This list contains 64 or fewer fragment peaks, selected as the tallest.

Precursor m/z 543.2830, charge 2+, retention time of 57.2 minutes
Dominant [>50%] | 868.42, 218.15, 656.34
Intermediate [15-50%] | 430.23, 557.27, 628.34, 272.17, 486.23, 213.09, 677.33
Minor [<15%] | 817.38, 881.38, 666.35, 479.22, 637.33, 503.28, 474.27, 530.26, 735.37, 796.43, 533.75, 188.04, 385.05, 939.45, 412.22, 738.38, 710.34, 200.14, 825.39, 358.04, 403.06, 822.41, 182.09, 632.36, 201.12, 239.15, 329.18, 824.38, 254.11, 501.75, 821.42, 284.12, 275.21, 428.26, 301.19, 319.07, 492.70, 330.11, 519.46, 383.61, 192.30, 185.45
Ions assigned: 868.42 (b8) | 218.15 (y2) | 656.34 (b6) | 430.23 (y4) | 557.27 (b5) | 628.34 (a6) | 486.23 (b4) | 213.09 (int(PD)) | 939.45 (b9) | 412.22 (y4-H2O) | 200.14 (y2-H2O) | 201.12 (y2-NH3) | 239.15 (b2-NH3) | 284.12 (int(PDA))
Top hit: VRDDAVPDAK
Est. probability: 0.99
Other contenders: none close
Mods: none | Chemical formula: C45H76N14O17 | Theoretical neutral mass: 1084.5513 Da | Mass error: +0.1 ppm | Bond coverage: 5 of 9 | From protein: Type III restriction enzyme, res subunit (CT1730, Q8KBQ4) | Taxon: Chlorobaculum tepidum | Precursor neutral mass: 1084.551 Da | Termini: one end was not made by the enzyme | Order not fixed by the main ion series: V1-D4, P7-D8

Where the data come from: Biological source: Chlorobaculum tepidum TLS. Recorded for this sample: material: whole cell lysate; time: 40 hours post incubation. Proteins were cut into peptides with trypsin. The peptide ions were fragmented by HCD.